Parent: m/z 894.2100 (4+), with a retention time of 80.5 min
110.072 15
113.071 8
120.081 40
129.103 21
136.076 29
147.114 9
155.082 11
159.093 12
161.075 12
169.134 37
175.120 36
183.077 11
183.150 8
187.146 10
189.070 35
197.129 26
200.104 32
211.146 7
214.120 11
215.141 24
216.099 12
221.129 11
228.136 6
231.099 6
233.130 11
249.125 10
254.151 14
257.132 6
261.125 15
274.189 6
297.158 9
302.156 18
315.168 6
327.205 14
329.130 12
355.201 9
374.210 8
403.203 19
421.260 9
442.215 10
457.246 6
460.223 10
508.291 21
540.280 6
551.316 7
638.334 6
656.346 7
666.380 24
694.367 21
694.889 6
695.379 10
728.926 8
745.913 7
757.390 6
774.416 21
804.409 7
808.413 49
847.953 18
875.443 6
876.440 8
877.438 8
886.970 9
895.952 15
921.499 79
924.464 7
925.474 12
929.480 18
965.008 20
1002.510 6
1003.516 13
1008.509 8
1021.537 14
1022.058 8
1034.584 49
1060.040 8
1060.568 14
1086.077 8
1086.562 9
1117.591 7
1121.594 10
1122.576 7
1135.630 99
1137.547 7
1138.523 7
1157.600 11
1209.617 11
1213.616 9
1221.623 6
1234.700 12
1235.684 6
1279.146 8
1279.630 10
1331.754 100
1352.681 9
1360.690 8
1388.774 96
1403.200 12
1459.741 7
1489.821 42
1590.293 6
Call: AQPVPYLTFDEAAELAYFGAQVLHPQSMRPAR (confidence 90%)
Intensity explained: 23%; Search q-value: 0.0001; Precursor neutral mass: 3572.811 Da; Order not shown by the fragments: A1-Q2, V4-Y6, E11-A12, A20-L23, H24-A31
Matched peaks: [(120.081, "F immonium"), (175.120, "y1"), (200.104, "b2"), (136.076, "Y immonium"), (774.416, "y14^2"), (965.008, "y17^2"), (847.953, "y15^2"), (929.480, "y16^2"), (110.072, "H immonium"), (1021.537, "y18^2"), (925.474, "y8-NH3"), (1403.200, "y25^2"), (183.077, "b2-NH3"), (1121.594, "y20^2"), (1352.681, "y24^2"), (297.158, "b3"), (1279.146, "y23^2"), (1086.077, "y19^2"), (374.210, "PYL internal"), (656.346, "b6"), (1459.741, "y26^2"), (745.913, "y13^2"), (540.280, "y9^2"), (1221.623, "y22^2"), (457.246, "PVPY internal"), (638.334, "b6-H2O")]

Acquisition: Protein cleavage by trypsin. Fragmentation type: HCD.